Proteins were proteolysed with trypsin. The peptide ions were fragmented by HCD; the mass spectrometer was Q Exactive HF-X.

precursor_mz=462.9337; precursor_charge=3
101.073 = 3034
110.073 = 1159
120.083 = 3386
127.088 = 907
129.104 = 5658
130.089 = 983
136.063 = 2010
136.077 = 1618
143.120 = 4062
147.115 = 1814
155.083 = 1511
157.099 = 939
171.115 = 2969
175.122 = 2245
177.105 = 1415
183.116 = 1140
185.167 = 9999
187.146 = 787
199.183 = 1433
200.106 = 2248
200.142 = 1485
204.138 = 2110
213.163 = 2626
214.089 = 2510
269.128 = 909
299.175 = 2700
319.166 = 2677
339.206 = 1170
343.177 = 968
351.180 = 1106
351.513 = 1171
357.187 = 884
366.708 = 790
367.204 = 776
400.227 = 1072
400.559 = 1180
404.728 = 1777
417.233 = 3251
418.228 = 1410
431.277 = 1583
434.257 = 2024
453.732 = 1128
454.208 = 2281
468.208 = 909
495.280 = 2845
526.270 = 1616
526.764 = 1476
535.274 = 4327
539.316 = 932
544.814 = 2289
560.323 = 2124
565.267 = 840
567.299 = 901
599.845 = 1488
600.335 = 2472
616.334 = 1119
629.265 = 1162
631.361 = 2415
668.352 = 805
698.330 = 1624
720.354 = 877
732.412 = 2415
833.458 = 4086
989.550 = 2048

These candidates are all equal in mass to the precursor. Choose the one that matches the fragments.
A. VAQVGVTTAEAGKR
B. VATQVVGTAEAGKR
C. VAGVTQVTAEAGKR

A: VAQVGVTTAEAGKR. Counting the matched b and y ions gives 13 for A, 8 for B and 7 for C.

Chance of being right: 0.99
What each peak is: imm(Q) 101.07, a2 143.12, b2 171.12, y1 175.12, b3 299.18, y7^2+ 366.71, y8^2+ 417.23, y4 431.28, y10^2+ 495.28, y11^2+ 544.81, y5 560.32, y12-H2O^2+ 599.85, y12-NH3^2+ 600.34, y6 631.36, y7 732.41, y8 833.46, y10 989.55